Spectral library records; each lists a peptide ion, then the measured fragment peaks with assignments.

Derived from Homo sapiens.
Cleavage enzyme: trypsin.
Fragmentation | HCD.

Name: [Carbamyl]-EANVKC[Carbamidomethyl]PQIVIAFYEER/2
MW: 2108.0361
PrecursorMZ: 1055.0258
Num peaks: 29
129.102 21
136.075 7 immonium Y
173.055 30 b1
175.119 29 y1
186.087 7 int AN
200.139 24
228.134 19
244.093 16 b2
297.118 9
304.162 9 y2
315.130 12
330.140 7 a3
339.202 7 int PQI
341.109 8 b3-NH3
349.149 16
358.135 43 b3
457.203 14 b4
462.233 17
533.272 12
579.315 7
814.374 13 y6
927.456 13 y7
1011.525 37
1026.523 17 y8
1037.503 23
1139.612 7 y9
1364.719 100 y11
1524.750 50 y12
1652.844 17 y13
How sure: high

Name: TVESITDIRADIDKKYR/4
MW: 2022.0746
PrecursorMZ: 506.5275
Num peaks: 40
101.071 18
102.055 12 immonium E
104.053 15
107.049 9
110.071 21
120.080 35
129.102 61
130.049 7
136.075 31 immonium Y
137.116 27
143.118 12
145.097 17
173.128 100 a2
175.118 14 y1
181.138 11
189.086 6
201.123 32 b2
203.120 12
217.081 8
297.688 9 y4++
557.289 6
586.293 7
593.820 9
594.287 10
602.327 10
602.656 13
637.811 22
639.377 19 y10++
639.869 15
657.842 7 b12++
658.343 23
692.846 7
696.876 9 y11++
701.358 16
701.859 53
726.389 9
747.406 26 y12++
774.917 7
781.412 11
803.940 8 y13++
How sure: fairly high

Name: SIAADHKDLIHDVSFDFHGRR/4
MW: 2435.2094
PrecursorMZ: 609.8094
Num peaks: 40
129.102 9
136.076 4
173.128 100 a2
175.119 13 y1
185.128 4 int IA
201.123 27 b2
253.093 11 int DH
263.154 5 y4++
266.161 8 int HK
270.182 5
272.161 8 b3
336.688 39 y5++
355.071 6
367.173 7
388.242 6 y3
395.169 6 int AADH
458.221 11 b5
511.252 6 y8++
523.264 5
537.771 4
558.777 4
560.785 28 y9++
607.357 5
615.295 5
618.300 26 y10++
660.336 16 y16+++
672.322 8
672.373 8 y5
678.318 7 y11-NH3++
686.829 20 y11++
693.013 4
701.293 5
722.365 4 y18+++
743.375 6 y12++
746.038 9 y19+++
770.370 4 y6-NH3
799.911 11 y13++
857.427 27 y14++
912.970 5
921.475 17 y15++
How sure: high